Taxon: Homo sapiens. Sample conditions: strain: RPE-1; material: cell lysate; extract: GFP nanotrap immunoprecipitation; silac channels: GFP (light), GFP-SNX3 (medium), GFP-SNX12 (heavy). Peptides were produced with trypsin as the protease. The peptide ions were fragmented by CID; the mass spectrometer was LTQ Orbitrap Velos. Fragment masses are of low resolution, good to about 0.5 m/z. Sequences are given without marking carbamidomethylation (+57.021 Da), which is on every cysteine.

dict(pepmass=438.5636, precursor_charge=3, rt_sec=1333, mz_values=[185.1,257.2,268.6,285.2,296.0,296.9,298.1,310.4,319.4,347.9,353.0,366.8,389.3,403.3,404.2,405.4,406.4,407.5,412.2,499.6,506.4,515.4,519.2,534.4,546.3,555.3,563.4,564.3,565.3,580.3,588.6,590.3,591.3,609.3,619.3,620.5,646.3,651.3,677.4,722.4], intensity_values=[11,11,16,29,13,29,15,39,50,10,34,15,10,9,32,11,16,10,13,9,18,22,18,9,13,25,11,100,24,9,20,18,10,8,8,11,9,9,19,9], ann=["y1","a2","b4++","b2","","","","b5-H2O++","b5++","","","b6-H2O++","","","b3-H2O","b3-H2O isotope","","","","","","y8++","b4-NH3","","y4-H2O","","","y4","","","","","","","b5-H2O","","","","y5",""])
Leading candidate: HFHNTLEHLR[Label:13C(6)15N(4)]
Reliability: 99%
Competing matches: none close
Precursor error: +1.9 ppm
Matched intensity: 52%
Bond coverage: 5 of 9
Protein: Vacuolar protein sorting-associated protein 35 (VPS35, Q96QK1)
Residues: 769-778
Observed mass: 1312.669 Da